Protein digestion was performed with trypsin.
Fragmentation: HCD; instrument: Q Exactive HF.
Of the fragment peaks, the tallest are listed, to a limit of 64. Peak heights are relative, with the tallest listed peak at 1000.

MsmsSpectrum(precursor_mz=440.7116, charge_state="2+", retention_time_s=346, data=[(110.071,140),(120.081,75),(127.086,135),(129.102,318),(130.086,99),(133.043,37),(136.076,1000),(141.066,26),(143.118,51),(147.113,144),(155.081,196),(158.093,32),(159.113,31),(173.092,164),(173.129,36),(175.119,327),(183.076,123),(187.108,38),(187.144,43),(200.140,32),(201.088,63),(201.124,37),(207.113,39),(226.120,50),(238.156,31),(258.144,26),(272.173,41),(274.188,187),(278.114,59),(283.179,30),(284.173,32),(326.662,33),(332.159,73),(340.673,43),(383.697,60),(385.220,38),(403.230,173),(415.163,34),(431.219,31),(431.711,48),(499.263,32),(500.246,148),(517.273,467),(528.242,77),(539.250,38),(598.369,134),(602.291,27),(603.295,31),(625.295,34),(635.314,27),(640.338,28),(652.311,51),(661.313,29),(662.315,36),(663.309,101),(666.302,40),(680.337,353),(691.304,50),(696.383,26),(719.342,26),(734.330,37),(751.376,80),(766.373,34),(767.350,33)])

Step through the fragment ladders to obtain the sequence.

Taking the precursor at m/z 440.7116 with its charge of 2+, we get a neutral mass of 879.409 Da.

The y-ion series, read from the C-terminus, with a start of 19.018 (water plus a proton):
y1 175.119: +156.101 = R
y2 274.188: +99.069 = V
y3 403.230: +129.042 = E
y4 517.273: +114.043 = N
y5 680.337: +163.064 = Y
y6 751.376: +71.039 = A
Remaining mass between the last y ion and MH+: 129.04 = E

The matching sequence is EAYNEVR, which has a calculated mass of 879.409 Da.

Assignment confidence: very strong
Matched peaks: 136.076 -> imm(Y) | 158.093 -> y1-17 | 173.092 -> a2 | 175.119 -> y1 | 183.076 -> b2-18 | 201.088 -> b2 | 274.188 -> y2 | 278.114 -> internal YN | 332.159 -> y5-17^2 | 340.673 -> y5^2 | 385.220 -> y3-18 | 403.230 -> y3 | 431.711 -> p-18^2 | 499.263 -> y4-18 | 500.246 -> y4-17 | 517.273 -> y4 | 663.309 -> y5-17 | 680.337 -> y5 | 751.376 -> y6